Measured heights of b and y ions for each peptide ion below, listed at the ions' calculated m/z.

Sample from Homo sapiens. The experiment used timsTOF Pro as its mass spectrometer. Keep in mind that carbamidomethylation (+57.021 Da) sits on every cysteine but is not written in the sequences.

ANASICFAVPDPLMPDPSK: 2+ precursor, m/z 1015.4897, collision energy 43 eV
331.198	54	y3
457.241	78	b5
543.277	60	y5
617.271	100	b6
674.318	38	y6
764.340	84	b7
787.402	64	y7
835.377	56	b8
884.455	38	y8
934.445	40	b9
999.482	16	y9
1096.534	49	y10
1195.603	38	y11
1266.640	90	y12
1356.662	26	b13
1413.708	38	y13
1573.739	23	y14
1686.823	47	y15

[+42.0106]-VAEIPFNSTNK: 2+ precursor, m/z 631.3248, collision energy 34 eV
362.203	28	y3
563.278	23	y5
710.347	18	y6
807.400	100	y7
900.446	44	b8
920.484	22	y8
1049.526	43	y9

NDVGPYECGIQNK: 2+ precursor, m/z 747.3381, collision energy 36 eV
230.077	71	b2
261.156	25	y2
329.146	46	b3
386.167	48	b4
389.214	76	y3
483.220	12	b5
502.298	29	y4
559.320	28	y5
646.283	34	b6
719.350	45	y6
775.326	12	b7
848.393	44	y7
935.356	18	b8
1011.456	32	y8
1105.462	26	b10
1108.509	42	y9
1165.531	100	y10
1233.521	4	b11
1264.599	40	y11

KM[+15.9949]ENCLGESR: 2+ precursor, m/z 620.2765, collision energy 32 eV
262.151	100	y2
448.215	76	y4
561.299	65	y5
721.330	56	y6
835.373	49	y7
964.415	89	y8
1065.434	44	b9
1111.451	40	y9

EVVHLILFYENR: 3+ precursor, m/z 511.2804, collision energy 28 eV
289.162	99	y2
364.672	69	y5++
418.204	59	y3
465.246	83	b4
578.330	41	b5
581.268	68	y4
602.827	100	y9++
691.414	95	b6
728.336	51	y5
841.420	46	y6
954.504	61	y7
1067.588	44	y8

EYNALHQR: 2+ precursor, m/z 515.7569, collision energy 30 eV
293.113	23	b2
407.156	42	b3
440.236	46	y3
478.193	41	b4
553.320	94	y4
624.358	19	y5
728.336	25	b6
738.401	100	y6
901.464	27	y7

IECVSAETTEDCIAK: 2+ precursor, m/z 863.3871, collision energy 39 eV
218.150	7	y2
243.134	28	b2
331.234	11	y3
403.165	73	b3
491.265	15	y4
502.233	39	b4
589.265	30	b5
606.292	32	y5
660.302	18	b6
735.334	27	y6
789.345	36	b7
836.382	58	y7
890.392	10	b8
937.430	82	y8
991.440	13	b9
1066.472	57	y9
1120.483	10	b10
1137.509	41	y10
1224.541	100	y11
1235.510	4	b11
1323.610	19	y12
1395.540	5	b12
1483.640	16	y13
1508.624	8	b13
1579.661	15	b14

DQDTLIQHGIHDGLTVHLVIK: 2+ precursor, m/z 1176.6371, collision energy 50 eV
573.251	72	b5
609.408	73	y5
809.524	61	y7
814.394	100	b7
951.453	63	b8
979.630	69	y9
1121.559	56	b10
1231.716	20	y11
1373.644	26	b12
1538.880	19	y14

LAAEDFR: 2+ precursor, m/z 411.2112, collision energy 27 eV
322.187	100	y2
437.214	22	y3
500.235	37	b5
566.257	39	y4
637.294	82	y5
708.331	58	y6

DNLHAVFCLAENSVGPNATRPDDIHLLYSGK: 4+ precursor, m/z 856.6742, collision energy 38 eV
454.230	59	y4
479.216	95	b8++
480.220	68	b4
535.758	62	b9++
551.257	48	b5
567.314	43	y5
571.277	58	b10++
635.798	69	b11++
650.326	54	b6
736.335	31	b13++
793.420	51	y14++
797.394	62	b7
817.457	79	y7
898.968	59	y16++
927.479	100	y17++
957.425	68	b8
977.013	34	y18++
1020.529	81	y19++
1070.509	27	b9
1077.551	76	y20++
1084.021	53	b20++
1141.546	29	b10
1142.072	31	y21++
1177.590	29	y22++
1234.132	12	y23++
1270.589	68	b11
1384.631	24	b12
1471.663	43	b13